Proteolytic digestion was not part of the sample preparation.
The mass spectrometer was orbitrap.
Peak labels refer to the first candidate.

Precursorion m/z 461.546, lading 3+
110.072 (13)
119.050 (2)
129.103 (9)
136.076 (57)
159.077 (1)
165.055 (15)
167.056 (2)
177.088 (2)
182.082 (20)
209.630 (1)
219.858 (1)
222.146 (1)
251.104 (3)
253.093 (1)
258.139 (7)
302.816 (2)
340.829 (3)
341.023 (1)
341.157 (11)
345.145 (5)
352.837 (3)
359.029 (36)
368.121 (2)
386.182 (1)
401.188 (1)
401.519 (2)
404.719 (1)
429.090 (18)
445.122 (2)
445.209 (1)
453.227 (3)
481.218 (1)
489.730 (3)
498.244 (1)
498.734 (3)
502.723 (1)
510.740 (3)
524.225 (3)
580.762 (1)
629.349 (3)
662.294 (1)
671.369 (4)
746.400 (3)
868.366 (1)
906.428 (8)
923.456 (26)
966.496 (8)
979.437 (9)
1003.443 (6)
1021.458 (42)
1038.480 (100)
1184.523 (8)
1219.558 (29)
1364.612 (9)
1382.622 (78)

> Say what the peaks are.
ion	m/z
y1 +Y	182.082
y2 +Y	345.145
y6	868.366
b4^2	258.139
b5 +R	671.369
b6^2 +H	404.719
b7 +D	923.456
b8 +D	1038.480
b4-17	498.244
b7-17	906.428
b7-18^2	453.227
b8-17	1021.458
b8-18^2	510.740
b9-17	1184.523
prec	1382.622
int. HD	253.093
int. HDD	368.121
int. DRHD	524.225
immonium H	110.072
immonium Y	136.076

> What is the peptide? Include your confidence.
{"RSRDRHDDYY": "firm"}